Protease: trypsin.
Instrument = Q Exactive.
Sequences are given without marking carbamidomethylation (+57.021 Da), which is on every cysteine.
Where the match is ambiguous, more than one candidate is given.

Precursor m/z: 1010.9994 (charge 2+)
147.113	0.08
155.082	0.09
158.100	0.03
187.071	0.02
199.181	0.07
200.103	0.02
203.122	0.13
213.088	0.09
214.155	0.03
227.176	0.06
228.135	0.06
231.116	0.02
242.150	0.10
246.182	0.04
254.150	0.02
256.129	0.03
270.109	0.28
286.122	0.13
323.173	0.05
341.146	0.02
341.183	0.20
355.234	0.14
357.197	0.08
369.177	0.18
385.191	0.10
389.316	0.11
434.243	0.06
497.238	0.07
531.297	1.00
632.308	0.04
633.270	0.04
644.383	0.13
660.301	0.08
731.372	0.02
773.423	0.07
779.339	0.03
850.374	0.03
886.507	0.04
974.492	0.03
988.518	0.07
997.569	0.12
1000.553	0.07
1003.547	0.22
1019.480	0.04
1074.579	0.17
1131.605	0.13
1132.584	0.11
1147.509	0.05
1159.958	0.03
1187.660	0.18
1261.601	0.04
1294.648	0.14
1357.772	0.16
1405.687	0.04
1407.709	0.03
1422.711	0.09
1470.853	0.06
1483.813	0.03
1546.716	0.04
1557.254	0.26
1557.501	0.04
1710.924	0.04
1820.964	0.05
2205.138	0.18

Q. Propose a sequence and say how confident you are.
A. MVPDGVQYMNLEIPGMVK
Chance of being right: 99%

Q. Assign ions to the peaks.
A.
531.297 y5
270.109 PDG internal
369.177 VPDG internal
1294.648 y11
203.122 a2
644.383 y6
286.122 PGM internal
385.191 PGMV internal
1422.711 y12
660.301 PDGVQY internal
147.113 y1
497.238 PDGVQ internal
773.423 y7
1000.553 y9
434.243 y4
886.507 y8
1405.687 y12-NH3
246.182 y2
231.116 b2

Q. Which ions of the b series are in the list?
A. b2.

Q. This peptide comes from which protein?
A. Cytosol non-specific dipeptidase (FUT82_00095, A0AAE6IR28, Treponema phagedenis), residues 322 to 339; the same sequence is also encoded elsewhere (other genes: 1).

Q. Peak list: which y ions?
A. y1, y2, y4, y5, y6, y7, y8, y9, y11 and y12.

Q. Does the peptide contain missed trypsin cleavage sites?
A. None were missed.